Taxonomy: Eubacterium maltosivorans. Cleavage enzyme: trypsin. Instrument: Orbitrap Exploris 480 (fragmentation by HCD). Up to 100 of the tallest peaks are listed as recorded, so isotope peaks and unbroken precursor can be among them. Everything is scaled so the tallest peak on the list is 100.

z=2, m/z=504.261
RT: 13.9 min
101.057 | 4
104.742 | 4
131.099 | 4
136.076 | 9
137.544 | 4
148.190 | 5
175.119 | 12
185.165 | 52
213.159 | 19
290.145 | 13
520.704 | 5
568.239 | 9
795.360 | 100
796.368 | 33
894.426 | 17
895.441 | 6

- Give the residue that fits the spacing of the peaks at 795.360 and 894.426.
  The observed gap, 99.066, agrees with the residue mass of valine (V), 99.068.

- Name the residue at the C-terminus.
  R (arginine).

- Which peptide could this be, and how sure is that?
  IVGGIYDDR
Est. probability: 99%

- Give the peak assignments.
  136.08: Imm-Y, 175.12: y1+, 185.17: a2+, 213.16: b2+, 290.15: y2+, 568.24: y4+, 795.36: y7+, 796.37: y7+ iso1, 894.43: y8+

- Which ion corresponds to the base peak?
  m/z 795.360, ion y7+, the last 7 residues (GGIYDDR), charge 1+.

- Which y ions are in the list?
  y1, y2, y4, y7 and y8.